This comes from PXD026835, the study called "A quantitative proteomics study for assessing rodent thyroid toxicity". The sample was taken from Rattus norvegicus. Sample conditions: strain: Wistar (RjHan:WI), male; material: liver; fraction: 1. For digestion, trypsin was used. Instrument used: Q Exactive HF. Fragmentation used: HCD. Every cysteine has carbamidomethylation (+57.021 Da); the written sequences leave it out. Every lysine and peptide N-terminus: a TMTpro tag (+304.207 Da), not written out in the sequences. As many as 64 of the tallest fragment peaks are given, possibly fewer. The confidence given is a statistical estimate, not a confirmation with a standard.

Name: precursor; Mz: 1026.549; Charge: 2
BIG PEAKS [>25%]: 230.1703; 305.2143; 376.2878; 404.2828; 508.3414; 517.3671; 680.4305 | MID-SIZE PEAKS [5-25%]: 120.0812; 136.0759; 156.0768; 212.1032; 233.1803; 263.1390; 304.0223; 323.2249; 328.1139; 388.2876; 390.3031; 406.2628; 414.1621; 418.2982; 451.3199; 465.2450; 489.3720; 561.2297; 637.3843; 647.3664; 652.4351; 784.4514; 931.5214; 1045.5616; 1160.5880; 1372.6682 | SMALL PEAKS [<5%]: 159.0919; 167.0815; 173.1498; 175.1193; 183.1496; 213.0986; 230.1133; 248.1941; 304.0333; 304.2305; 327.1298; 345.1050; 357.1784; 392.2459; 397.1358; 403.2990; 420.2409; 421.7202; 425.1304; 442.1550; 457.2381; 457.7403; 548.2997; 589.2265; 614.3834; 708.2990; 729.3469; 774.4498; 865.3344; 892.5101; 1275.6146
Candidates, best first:
#1 VLYPN[Deamidated]DNFFEGK, 99%
Calculated mass: 2051.0861 Da
Explained intensity: 65%
Backbone bonds with an ion: 11 of 11
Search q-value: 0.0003
Fragment ions: {"y1": 451.3199, "y2": 508.3414, "y3": 637.3843, "y4": 784.4514, "y5": 931.5214, "y6": 1045.5616, "y7": 1160.5880, "y8": 1275.6146, "y9": 1372.6682, "b1": 404.2828, "b2": 517.3671, "b3": 680.4305, "b5": 892.5101, "a1": 376.2878, "a2": 489.3720, "a3": 652.4351, "int PN[Deamidated]D": 328.1139, "int N[Deamidated]DN": 345.1050, "int PN[Deamidated]DN": 442.1550, "int PN[Deamidated]DNF": 589.2265, "immonium F": 120.0812, "immonium Y": 136.0759, "tag ion": 305.2143}